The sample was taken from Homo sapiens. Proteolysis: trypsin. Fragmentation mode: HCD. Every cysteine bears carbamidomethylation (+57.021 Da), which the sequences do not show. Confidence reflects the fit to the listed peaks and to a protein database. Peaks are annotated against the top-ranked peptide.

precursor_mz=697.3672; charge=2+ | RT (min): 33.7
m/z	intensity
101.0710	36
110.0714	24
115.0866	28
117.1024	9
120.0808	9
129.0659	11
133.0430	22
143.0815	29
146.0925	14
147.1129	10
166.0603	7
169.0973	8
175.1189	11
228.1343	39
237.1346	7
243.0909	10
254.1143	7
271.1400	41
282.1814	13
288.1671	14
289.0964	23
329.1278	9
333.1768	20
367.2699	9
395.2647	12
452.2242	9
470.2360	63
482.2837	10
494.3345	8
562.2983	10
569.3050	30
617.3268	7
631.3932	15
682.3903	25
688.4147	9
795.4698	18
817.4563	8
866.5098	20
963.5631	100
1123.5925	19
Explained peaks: y1 (147.1129); y3 (333.1768); y4 (470.2360); y5 (569.3050); y6 (682.3903); y7 (795.4698); y8 (866.5098); y9 (963.5631); y9(2+) (482.2837); y10 (1123.5925); y10(2+) (562.2983); b1 (143.0815); b2 (271.1400); y4-H2O (452.2242); y11-H2O(2+) (617.3268); b2-NH3 (254.1143); a1 (115.0866); internal PA (169.0973); internal VH (237.1346); internal PAL (282.1814); internal QC (289.0964); internal CPA (329.1278); internal PALI (395.2647); internal PALIV (494.3345); internal PALIVH (631.3932); immonium Q (101.0710); immonium H (110.0714); immonium C(cam) (133.0430)
Sequence: (+43.01)-VQCPALIVHGEK, firm, 99%
Mods: carbamylation on the N-terminus; Formula: C60H100N18O18S; Precursor error: +1.1 ppm; Intensity explained: 80%; Bond coverage: 10 of 11; Organism: Homo sapiens; Precursor neutral mass: 1392.720 Da